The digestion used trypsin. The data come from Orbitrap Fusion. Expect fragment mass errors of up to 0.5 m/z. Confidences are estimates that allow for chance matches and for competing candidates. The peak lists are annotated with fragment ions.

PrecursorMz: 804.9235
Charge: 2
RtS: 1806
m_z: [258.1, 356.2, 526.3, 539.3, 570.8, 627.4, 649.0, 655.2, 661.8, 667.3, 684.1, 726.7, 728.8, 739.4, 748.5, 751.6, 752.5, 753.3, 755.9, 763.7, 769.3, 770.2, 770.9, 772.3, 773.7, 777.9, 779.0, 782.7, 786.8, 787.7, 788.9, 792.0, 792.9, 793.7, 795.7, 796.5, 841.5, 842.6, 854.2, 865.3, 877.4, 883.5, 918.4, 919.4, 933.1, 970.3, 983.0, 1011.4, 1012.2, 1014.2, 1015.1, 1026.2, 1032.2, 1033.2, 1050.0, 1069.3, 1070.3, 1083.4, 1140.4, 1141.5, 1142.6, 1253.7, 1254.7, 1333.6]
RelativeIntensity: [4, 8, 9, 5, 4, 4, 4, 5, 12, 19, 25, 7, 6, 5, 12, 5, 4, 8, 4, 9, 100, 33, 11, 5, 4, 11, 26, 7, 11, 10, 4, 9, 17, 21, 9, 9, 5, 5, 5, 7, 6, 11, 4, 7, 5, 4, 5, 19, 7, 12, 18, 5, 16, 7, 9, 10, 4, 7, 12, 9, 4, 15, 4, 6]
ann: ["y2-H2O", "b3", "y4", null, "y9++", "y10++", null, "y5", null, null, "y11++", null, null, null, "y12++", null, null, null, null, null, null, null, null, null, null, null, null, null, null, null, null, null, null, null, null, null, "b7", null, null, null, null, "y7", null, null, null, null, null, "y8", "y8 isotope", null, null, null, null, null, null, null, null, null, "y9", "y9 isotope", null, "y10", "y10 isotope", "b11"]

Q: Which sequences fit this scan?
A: IELLEKDIESYEK, firm

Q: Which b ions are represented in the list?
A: b3, b7 and b11.